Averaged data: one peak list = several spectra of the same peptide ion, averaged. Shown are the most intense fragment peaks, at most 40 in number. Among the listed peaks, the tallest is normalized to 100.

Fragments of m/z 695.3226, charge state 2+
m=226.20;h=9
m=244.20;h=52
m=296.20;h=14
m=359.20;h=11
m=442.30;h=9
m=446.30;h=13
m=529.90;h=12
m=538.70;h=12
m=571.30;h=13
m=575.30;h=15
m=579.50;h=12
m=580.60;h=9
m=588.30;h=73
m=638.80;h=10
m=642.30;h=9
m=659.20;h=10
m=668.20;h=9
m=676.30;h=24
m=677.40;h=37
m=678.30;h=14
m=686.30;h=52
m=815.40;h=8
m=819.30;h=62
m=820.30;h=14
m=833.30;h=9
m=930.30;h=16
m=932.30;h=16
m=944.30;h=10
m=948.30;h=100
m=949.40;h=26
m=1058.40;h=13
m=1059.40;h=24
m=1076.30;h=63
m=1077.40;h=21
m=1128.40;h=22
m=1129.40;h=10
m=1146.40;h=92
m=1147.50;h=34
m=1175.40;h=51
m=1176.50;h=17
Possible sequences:
- ITVQEDEESDPK	99%
Theoretical neutral mass: 1388.6307 Da
Matched intensity: 80%
Organism: Schizosaccharomyces pombe
Residues whose order the peaks leave open: D6-E7, P11-K12
Interpreted peaks: {"244.20": "y2", "359.20": "y3", "446.30": "y4", "575.30": "y5", "819.30": "y7", "948.30": "y8", "1076.30": "y9", "538.70": "y9 2+", "1175.40": "y10", "588.30": "y10 2+", "638.80": "y11 2+", "442.30": "b4", "571.30": "b5", "815.40": "b7", "944.30": "b8", "1146.40": "b10", "226.20": "y2-H2O", "930.30": "y8-H2O", "1058.40": "y9-H2O", "1059.40": "y9-NH3", "529.90": "y9-H2O 2+", "296.20": "b3-H2O", "668.20": "b6-H2O", "1128.40": "b10-H2O", "820.30": "y7 iso1", "949.40": "y8 iso1", "1077.40": "y9 iso1", "1147.50": "b10 iso1", "1176.50": "y10 iso1"}

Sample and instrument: The sample under study is from Schizosaccharomyces pombe. Fragmentation method: CID. Low-resolution MS/MS; allow 0.5 m/z on fragment masses.